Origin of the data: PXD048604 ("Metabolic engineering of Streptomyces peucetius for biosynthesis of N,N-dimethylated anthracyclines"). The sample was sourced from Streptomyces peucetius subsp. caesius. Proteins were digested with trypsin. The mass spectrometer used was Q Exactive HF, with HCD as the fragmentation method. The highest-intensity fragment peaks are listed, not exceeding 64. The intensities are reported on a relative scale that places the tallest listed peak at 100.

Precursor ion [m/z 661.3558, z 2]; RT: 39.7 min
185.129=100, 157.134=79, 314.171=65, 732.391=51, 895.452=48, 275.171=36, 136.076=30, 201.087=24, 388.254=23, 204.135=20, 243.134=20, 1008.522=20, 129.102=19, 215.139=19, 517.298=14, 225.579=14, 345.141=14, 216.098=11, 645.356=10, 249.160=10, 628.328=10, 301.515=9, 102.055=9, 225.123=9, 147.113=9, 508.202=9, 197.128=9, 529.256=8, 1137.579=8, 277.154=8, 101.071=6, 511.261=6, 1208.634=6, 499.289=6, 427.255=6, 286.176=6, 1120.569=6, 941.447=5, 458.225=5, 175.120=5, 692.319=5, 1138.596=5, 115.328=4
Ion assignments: 147.113 y1 | 204.135 y2 | 275.171 y3 | 388.254 y4 | 517.298 y5 | 645.356 y6 | 732.391 y7 | 895.452 y8 | 1137.579 y10 | 185.129 b2 | 314.171 b3 | 427.255 b4 | 129.102 y1-18 | 499.289 y5-18 | 628.328 y6-17 | 157.134 a2 | 286.176 a3 | 201.087 int(AE) | 215.139 int(EL-28) | 216.098 int(SQ) | 225.123 int(EL-18) | 243.134 int(EL) | 249.160 int(LY-28) | 277.154 int(LY) | 345.141 int(SQE) | 458.225 int(SQEL) | 508.202 int(YSQE) | 101.071 imm Q | 102.055 imm E | 136.076 imm Y
Rank 1: LAELYSQELAGK, very strong
Modifications: none; Calculated monoisotopic mass: 1320.6925 Da; Error: +3.4 ppm; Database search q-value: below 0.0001; Stretches of unproven order: L1-A2